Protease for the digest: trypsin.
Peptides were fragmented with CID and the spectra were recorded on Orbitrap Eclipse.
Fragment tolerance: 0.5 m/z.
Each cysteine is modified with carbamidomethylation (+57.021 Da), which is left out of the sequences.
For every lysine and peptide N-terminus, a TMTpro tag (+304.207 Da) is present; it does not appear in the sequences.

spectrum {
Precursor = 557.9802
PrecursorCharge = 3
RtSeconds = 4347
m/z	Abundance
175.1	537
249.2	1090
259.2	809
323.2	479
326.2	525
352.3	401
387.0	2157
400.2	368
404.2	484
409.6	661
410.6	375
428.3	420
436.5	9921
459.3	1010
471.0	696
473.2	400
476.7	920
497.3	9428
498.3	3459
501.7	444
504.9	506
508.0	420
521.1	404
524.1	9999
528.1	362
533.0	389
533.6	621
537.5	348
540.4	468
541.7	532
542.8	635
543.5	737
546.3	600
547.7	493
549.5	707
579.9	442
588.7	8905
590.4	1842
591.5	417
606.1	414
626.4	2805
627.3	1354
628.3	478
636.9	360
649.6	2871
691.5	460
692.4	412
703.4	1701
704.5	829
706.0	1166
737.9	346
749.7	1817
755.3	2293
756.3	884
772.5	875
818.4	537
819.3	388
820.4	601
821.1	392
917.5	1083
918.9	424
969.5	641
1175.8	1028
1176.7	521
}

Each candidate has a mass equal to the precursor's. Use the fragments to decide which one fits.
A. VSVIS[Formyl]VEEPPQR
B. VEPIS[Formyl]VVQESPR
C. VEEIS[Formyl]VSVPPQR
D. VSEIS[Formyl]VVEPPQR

Candidate A. Count of matched b and y ions: 14 for A, 3 for B, 7 for C and 8 for D.

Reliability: strong, 90%
Fragment matches:
* 175.1 = y(1)
* 400.2 = y(3)
* 497.3 = y(4)
* 249.2 = y(4)++
* 626.4 = y(5)
* 755.3 = y(6)
* 969.5 = y(8)
* 541.7 = y(9)++
* 404.2 = b(1)
* 590.4 = b(3)
* 703.4 = b(4)
* 818.4 = b(5)
* 917.5 = b(6)
* 459.3 = b(6)++
* 524.1 = b(7)++
* 588.7 = b(8)++
* 636.9 = b(9)++
* 749.7 = b(11)++
* 473.2 = b(2)-H2O
* 476.7 = y(8)-NH3++ or y(8)-H2O++
* 498.3 = y(4) M+1
* 627.3 = y(5) M+1
* 704.5 = b(4) M+1
* 756.3 = y(6) M+1